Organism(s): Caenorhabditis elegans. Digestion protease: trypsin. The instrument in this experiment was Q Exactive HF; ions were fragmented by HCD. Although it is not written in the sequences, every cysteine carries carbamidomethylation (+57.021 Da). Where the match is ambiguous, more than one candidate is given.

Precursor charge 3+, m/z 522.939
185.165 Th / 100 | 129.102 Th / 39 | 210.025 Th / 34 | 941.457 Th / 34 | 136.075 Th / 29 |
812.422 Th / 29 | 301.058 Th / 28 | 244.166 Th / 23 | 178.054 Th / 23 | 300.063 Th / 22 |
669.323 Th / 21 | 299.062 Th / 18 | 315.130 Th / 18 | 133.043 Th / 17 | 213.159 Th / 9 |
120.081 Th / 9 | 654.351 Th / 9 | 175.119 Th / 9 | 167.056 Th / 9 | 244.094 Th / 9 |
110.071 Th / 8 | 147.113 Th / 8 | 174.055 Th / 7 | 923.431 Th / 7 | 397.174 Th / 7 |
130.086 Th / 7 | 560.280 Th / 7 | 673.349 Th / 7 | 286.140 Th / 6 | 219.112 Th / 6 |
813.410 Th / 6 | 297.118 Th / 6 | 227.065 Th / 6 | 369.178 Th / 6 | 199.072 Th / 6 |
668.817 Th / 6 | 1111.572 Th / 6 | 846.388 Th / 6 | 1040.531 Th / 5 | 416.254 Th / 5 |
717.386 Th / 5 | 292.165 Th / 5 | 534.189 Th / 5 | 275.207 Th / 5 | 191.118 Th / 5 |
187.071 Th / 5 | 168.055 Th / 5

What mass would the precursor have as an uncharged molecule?
Subtract 1.00728 from the m/z and multiply the result by 3: 1565.795 Da.

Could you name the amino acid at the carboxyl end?
Lysine, symbol K.

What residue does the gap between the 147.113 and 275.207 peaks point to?
For a gap of 128.094, the match is lysine (K), with residue mass 128.095.

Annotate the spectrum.
147.113  y1 +K
275.207  y2 +K
654.351  y5 +SEY
812.422  y7 +SA
941.457  y8 +E
1040.531  y9 +V
1111.572  y10 +A
213.159  b2 +LV
129.102  y1-H2O
130.086  y1-NH3
923.431  y8-H2O
668.817  y12-H2O²⁺
669.323  y12-NH3²⁺
185.165  a2
187.071  internal DA
244.094  internal QD
286.140  internal DAV
292.165  internal YK
315.130  internal QDA
136.075  immonium Y

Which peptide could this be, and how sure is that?
LVQDAVESASEYKK (confidence 0.99)

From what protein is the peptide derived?
Reticulon-like protein (ret-1, G5EDI2), residues 2840 to 2853.

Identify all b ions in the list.
b2.

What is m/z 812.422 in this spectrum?
m/z 812.422 is y7: the last 7 residues (SASEYKK), charge 1+.